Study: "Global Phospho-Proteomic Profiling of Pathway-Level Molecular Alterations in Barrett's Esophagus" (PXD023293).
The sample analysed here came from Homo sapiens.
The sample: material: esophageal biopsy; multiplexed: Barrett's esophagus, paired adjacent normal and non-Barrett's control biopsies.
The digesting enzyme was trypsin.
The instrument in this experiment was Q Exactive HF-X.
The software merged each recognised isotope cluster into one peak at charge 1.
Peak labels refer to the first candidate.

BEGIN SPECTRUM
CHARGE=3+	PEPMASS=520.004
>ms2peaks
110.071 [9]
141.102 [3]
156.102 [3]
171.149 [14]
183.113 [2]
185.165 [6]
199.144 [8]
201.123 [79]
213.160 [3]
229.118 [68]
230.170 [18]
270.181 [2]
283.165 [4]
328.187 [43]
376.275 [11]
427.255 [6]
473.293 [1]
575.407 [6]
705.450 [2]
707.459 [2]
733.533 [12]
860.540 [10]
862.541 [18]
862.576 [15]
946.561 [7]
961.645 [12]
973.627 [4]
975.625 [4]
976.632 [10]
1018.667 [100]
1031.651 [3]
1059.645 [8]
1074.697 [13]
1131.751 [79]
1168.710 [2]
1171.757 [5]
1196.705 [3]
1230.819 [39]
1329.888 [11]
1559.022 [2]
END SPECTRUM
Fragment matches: 376.275 is y1 | 733.533 is y2 | 862.576 is y3 | 961.645 is y4 | 1018.667 is y5 | 1131.751 is y6 | 1230.819 is y7 | 1329.888 is y8 | 229.118 is b2 | 328.187 is b3 | 427.255 is b4 | 201.123 is a2 | 171.149 is VV-CO internal | 185.165 is IV-CO internal | 199.144 is VV internal | 213.160 is IV internal | 270.181 is VLG internal | 230.170 is tag ion
Potential peptides:
- DIVVLGVEK(+229.16)K(+229.16) (very strong)
Theoretical neutral mass: 1556.9907 Da
Matched intensity: 81%
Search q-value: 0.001
Taxon: Homo sapiens
Neutral mass: 1556.990 Da
Order not fixed by the main ion series: D1-I2